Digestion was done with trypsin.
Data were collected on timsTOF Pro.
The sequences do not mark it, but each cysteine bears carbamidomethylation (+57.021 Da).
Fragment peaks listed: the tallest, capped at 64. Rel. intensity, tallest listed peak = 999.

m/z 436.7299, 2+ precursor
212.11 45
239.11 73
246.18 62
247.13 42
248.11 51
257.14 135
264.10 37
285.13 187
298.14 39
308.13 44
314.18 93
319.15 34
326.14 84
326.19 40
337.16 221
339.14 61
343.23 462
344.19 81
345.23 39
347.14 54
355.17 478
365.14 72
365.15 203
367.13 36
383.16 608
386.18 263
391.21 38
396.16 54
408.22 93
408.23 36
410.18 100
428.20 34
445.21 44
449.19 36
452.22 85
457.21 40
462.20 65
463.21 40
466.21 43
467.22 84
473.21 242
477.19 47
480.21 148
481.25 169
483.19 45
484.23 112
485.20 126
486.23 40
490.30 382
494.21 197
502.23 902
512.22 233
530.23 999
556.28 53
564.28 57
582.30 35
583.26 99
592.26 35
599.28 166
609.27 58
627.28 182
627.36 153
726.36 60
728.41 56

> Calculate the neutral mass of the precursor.
871.445 Da, the result of (m/z minus 1.00728) times 2.

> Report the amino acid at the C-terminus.
The residue is lysine (K).

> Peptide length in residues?
A total of 8 residues.

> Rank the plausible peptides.
GSTHFPVK
Assignment confidence: confident

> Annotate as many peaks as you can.
239.11 -> int. TH, 246.18 -> y2, 257.14 -> int. HF-28, 285.13 -> int. HF, 308.13 -> int. STH-18, 314.18 -> y5^2, 326.14 -> int. STH, 343.23 -> y3, 344.19 -> int. FPV, 355.17 -> a4, 365.15 -> b4-18, 383.16 -> b4, 386.18 -> int. THF, 408.22 -> y7^2, 473.21 -> int. STHF, 481.25 -> int. HFPV, 490.30 -> y4, 502.23 -> a5, 512.22 -> b5-18, 530.23 -> b5, 599.28 -> a6, 609.27 -> b6-18, 627.28 -> b6, 627.36 -> y5, 726.36 -> b7, 728.41 -> y6

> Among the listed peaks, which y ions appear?
y2, y3, y4, y5, y6 and y7.